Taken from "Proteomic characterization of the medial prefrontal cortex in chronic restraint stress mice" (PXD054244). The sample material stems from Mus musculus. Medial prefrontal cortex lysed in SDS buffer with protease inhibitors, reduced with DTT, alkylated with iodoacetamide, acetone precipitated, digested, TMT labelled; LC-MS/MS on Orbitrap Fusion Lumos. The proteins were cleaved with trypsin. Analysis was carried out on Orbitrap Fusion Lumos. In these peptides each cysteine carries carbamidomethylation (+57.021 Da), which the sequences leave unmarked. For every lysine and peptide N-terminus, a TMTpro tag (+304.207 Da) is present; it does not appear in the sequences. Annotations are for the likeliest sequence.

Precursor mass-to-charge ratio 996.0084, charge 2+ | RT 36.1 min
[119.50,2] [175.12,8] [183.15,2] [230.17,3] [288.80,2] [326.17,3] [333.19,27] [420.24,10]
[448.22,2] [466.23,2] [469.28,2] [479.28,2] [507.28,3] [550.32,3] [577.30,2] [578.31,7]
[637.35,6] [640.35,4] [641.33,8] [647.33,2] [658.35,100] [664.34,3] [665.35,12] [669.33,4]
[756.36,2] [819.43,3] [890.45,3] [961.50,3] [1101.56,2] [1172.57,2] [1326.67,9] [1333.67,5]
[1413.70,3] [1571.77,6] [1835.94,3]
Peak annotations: 175.12 y1, 326.17 LDP internal, 333.19 y3, 420.24 b1, 448.22 y4, 479.28 a2, 507.28 b2, 550.32 a3, 578.31 b3, 637.35 a4, 640.35 y6-H2O, 641.33 y6-NH3, 647.33 b4-H2O, 658.35 y6, 665.35 b4, 756.36 y7-NH3, 819.43 b6, 890.45 b7, 961.50 b8, 1101.56 y11, 1326.67 y14, 1333.67 b12, 1413.70 y15, 1571.77 y17
Ranked matches:
1) DSASPGAASGLDPLDSAR | 99%
Mods: only the fixed ones | Monoisotopic mass: 1989.9928 Da | Explained intensity: 90% | Source protein: Potassium/sodium hyperpolarization-activated cyclic nucleotide-gated channel 2 (Hcn2, O88703) | Observed mass: 1990.002 Da